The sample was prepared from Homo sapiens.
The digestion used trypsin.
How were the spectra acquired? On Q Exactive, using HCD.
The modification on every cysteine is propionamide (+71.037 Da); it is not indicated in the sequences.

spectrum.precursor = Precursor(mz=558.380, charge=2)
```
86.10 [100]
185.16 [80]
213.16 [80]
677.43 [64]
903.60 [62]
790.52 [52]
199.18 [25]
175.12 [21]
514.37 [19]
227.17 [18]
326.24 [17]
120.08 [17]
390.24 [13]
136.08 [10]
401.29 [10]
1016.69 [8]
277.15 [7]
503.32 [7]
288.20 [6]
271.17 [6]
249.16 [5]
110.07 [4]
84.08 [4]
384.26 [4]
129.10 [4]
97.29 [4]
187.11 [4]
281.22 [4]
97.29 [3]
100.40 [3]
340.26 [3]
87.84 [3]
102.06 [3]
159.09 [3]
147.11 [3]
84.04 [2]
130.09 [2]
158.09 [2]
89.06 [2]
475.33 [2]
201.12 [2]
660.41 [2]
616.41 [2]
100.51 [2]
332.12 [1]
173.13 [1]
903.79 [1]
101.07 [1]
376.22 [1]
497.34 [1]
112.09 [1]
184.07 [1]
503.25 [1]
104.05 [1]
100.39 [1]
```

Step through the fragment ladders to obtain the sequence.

A precursor at m/z 558.380 with charge 2+ means a neutral mass of 1114.745 Da.

The y ladder begins at 19.018 (water plus a proton) and is read from the C-terminus:
y1 175.12: +156.10 = R
y2 288.20: +113.08 = L/I
y3 401.29: +113.09 = L/I
y4 514.37: +113.08 = L/I
y5 677.43: +163.06 = Y
y6 790.52: +113.09 = L/I
y7 903.60: +113.08 = L/I
y8 1016.69: +113.09 = L/I
MH+ minus the last y ion: 99.06 = V

b ions read from the N-terminal end; the starting point is a proton (1.007):
b2 213.16: +212.15 = maybe L/I + V; order not shown
b3 326.24: +113.08 = L/I

We match the spectrum to VLLLYILLR, calculated mass 1114.748 Da. The masses do not tell L from I, so that choice is not read from the ladders.

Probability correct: 99%
Assigned peaks: 86.10 is Imm-L/I, 112.09 is Imm-R-NH3, 136.08 is Imm-Y, 158.09 is y1-NH3, 175.12 is y1, 185.16 is a2, 199.18 is internal LL-CO, 213.16 is b2, 227.17 is internal LL, 249.16 is internal LY-CO, 271.17 is y2-NH3, 277.15 is internal LY, 288.20 is y2, 326.24 is b3, 340.26 is internal LLL, 384.26 is y3-NH3, 390.24 is internal LLY, 401.29 is y3, 497.34 is y4-NH3, 503.32 is internal LLLY, 514.37 is y4, 660.41 is y5-NH3, 677.43 is y5, 790.52 is y6, 903.60 is y7, 1016.69 is y8